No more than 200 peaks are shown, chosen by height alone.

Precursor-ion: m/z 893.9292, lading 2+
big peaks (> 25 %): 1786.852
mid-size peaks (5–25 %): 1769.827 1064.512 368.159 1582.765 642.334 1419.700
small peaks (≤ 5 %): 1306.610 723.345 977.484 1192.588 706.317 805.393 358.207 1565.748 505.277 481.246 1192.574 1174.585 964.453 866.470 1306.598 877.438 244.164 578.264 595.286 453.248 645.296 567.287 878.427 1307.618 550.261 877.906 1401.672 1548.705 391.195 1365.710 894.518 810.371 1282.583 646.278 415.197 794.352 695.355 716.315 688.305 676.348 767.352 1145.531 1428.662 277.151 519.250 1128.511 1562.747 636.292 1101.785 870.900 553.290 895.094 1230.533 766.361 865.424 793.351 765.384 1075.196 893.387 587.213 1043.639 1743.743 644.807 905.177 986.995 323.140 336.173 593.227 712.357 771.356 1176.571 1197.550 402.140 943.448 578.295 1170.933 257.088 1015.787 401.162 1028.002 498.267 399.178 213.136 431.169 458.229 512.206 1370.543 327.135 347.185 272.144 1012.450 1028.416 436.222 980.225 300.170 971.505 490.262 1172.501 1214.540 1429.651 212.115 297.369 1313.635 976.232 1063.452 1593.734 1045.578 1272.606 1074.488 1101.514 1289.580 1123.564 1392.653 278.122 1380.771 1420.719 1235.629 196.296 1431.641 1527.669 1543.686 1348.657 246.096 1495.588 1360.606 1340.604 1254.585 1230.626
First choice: GFYLNQSTAYHFNPK
Chance of being right: 0.99
Chemical formula: C84H115N21O23 | Monoisotopic mass: 1785.8475 Da | Mass error: -2.0 ppm | Bonds covered: 12 of 14 | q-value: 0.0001 | Organism: Mus musculus | Observed mass: 1785.844 Da
Peak identities: {"244.164": "y2", "358.207": "y3", "368.159": "b3", "391.195": "internal YLN", "399.178": "internal HFN", "453.248": "a4", "481.246": "b4", "505.277": "y4", "567.287": "a5", "578.264": "b5-NH3", "595.286": "b5", "642.334": "y5", "644.807": "y11-H2O²⁺", "645.296": "y11-NH3²⁺", "706.317": "b6-NH3", "723.345": "b6", "793.351": "b7-NH3", "805.393": "y6", "810.371": "b7", "865.424": "y14²⁺", "964.453": "b9-H2O", "977.484": "y8", "1064.512": "y9", "1128.511": "b10-NH3", "1145.531": "b10", "1192.574": "y10", "1254.585": "a11", "1282.583": "b11", "1289.580": "y11-NH3", "1306.610": "y11", "1307.618": "y11 M+1", "1401.672": "y12-H2O", "1419.700": "y12", "1543.686": "b13", "1565.748": "y13-NH3", "1582.765": "y13", "1786.852": "precursor"}

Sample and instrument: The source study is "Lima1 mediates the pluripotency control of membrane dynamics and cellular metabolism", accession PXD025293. Species: Mus musculus. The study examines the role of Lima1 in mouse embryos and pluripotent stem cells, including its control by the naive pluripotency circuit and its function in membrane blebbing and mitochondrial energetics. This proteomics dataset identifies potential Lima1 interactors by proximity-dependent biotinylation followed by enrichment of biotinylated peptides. Proteolysis: trypsin. Data acquired on timsTOF Pro. Multiply charged fragments may be listed at their singly charged m/z, since the data were charge-deconvoluted.